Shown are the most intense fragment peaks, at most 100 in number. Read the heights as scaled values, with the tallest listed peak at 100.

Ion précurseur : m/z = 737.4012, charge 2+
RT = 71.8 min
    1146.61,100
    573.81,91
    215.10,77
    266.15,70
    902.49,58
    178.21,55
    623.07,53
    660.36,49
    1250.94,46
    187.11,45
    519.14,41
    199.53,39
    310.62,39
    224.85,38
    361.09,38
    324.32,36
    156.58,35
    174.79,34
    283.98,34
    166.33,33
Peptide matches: {"DVLPFELAAETLR": "90%"}
Monoisotopic mass: 1472.7875 Da | Precursor error: +0.2 ppm | Matched intensity: 42% | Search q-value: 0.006 | Organism: Mycolicibacterium smegmatis
Peak identities: 660.36 y6 | 902.49 y8 | 1146.61 y10 | 573.81 y10^2 | 215.10 b2 | 187.11 a2

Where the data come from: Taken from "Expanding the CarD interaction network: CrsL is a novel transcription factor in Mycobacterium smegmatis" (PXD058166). Sample origin: Mycolicibacterium smegmatis. The sample: material: cells; genotype: ApeB-FLAG; treatment: anhydrotetracycline induction; dose: 10 ng/mL anhydrotetracycline; time: stationary phase (24 h); medium: Middlebrook 7H9 with 0.2% glycerol and 0.05% Tween 80; extract: anti-FLAG immunoprecipitation eluate. Proteolysis: trypsin. Peptides were fragmented with HCD and the spectra were recorded on Orbitrap Fusion Lumos.